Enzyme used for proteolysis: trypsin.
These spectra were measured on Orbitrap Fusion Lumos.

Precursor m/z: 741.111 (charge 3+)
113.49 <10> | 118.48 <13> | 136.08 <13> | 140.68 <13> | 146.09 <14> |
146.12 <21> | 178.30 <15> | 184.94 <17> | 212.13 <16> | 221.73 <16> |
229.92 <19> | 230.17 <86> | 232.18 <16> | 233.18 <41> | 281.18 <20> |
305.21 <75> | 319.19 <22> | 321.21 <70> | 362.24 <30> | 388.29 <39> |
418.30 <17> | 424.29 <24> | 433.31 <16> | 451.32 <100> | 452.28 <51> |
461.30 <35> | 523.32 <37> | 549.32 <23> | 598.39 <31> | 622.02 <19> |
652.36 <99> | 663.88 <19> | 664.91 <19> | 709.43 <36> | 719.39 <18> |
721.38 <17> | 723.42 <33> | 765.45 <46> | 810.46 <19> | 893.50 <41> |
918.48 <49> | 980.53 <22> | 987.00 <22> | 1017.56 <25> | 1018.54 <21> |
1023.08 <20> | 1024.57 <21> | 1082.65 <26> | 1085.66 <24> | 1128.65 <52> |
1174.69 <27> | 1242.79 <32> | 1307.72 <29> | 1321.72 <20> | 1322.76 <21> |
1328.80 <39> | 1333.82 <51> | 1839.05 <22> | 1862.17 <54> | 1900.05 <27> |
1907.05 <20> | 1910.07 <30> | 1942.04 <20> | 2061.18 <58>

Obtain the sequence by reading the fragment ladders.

Precursor neutral mass is 2220.311 Da (m/z 741.111, charge state 3+).

y series (read from the C-terminus; start 19.018, water plus a proton):
y1 451.32: +432.30 = K(+304.21)
y2 598.39: +147.07 = F
y ion 1328.80: +730.41 = an unassigned stretch
The gap from the last y ion to the whole peptide (MH+) is 892.52, which corresponds to an unassigned stretch

Here is the b series, read from the N-terminus and starting from a proton (1.007):
b1 452.28: +451.27 = F with the terminal +304.21
b2 523.32: +71.04 = A
b3 652.36: +129.04 = E
b4 765.45: +113.09 = L/I
b5 893.50: +128.05 = Q
b6 980.53: +87.03 = S

Between the cleavages of b 980.53 and y 598.39, by the precursor mass: 643.41 = an unassigned stretch

So far the sequence reads [TMTpro]-FAELQS[643.41]FK[TMTpro], with masses in place of the unread parts. Leu and Ile weigh the same, so both are written L.

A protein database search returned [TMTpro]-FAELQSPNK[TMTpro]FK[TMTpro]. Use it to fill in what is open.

643.41 Da is PNK[TMTpro], whose residues add up to 643.398.
The whole peptide comes to 2220.309 Da, against 2220.311 measured.

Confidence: 99%
Matched peaks: 305.21: whole tag | 424.29: a1 | 433.31: y1-H2O | 451.32: y1 | 452.28: b1 | 523.32: b2 | 598.39: y2 | 652.36: b3 | 664.91: y6^2 | 765.45: b4 | 893.50: b5 | 980.53: b6 | 1328.80: y6